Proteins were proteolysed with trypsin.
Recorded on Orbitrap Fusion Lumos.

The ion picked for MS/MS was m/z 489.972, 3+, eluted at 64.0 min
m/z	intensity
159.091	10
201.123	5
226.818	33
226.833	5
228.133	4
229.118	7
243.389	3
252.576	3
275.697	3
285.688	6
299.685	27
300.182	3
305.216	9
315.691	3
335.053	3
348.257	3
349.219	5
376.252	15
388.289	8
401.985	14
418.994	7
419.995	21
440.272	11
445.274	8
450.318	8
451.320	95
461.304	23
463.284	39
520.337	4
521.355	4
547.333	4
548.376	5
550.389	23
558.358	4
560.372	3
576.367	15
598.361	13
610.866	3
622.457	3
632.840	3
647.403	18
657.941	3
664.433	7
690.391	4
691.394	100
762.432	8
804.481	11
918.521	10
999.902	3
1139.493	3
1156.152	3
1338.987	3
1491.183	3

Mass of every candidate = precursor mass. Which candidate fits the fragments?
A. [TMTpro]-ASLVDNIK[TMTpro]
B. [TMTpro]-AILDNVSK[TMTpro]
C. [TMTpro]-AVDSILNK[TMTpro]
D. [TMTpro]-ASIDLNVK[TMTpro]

D: [TMTpro]-ASIDLNVK[TMTpro]. Match counts for b and y ions: 4 for A, 2 for B, 2 for C and 10 for D.

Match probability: 99%
Assignments:
m/z 201.123: int SI
m/z 228.133: int LN
m/z 229.118: int ID
m/z 275.697: y2++
m/z 305.216: tag ion
m/z 348.257: a1
m/z 376.252: b1
m/z 445.274: b2-H2O
m/z 451.320: y1
m/z 463.284: b2
m/z 548.376: a3
m/z 550.389: y2
m/z 558.358: b3-H2O
m/z 576.367: b3
m/z 647.403: y3-NH3
m/z 664.433: y3
m/z 691.394: b4
m/z 804.481: b5
m/z 918.521: b6